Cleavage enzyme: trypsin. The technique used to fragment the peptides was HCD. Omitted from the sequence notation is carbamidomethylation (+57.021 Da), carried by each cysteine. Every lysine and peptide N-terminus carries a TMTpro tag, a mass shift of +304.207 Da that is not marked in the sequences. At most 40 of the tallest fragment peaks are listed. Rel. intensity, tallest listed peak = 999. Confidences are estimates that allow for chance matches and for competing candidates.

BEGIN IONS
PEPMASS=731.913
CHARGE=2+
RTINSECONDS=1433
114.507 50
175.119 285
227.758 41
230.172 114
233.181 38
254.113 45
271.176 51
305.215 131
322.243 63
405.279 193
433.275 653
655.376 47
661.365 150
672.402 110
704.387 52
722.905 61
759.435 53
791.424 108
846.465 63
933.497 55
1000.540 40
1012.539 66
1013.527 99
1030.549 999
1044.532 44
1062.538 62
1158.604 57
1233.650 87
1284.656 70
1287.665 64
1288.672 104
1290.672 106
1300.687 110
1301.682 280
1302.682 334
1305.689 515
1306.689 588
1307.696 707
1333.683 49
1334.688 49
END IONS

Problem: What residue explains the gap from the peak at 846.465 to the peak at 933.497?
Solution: Taking the difference yields 87.032, in agreement with serine (S), residue mass 87.032.

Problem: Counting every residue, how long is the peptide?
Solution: The peptide has 11 residues.

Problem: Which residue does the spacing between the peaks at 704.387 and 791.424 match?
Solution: Between the peaks lies a gap of 87.037, matching serine (S), for which the residue mass is 87.032.

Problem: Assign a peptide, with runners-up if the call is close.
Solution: QPSSSPSSIIR
Estimated confidence: very strong, 99%
Alternative assignments: nothing close

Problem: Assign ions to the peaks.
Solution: y1 = 175.12, y6 = 672.40, y7 = 759.44, y8 = 846.47, y9 = 933.50, y10 = 1030.55, b1 = 433.28, b4 = 704.39, b5 = 791.42, b8 = 1062.54, y2-17 = 271.18, y6-17 = 655.38, y10-18 = 1012.54, y10-17 = 1013.53, b8-18 = 1044.53, b9-17 = 1158.60, a1 = 405.28, p-18^2+ = 722.91, intact tag = 305.22

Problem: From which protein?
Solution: Protein FAM117B (FAM117B, Q6P1L5), residues 206 to 216.

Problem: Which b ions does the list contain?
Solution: b1, b4, b5 and b8.

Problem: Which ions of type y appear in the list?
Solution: y1, y6, y7, y8, y9 and y10.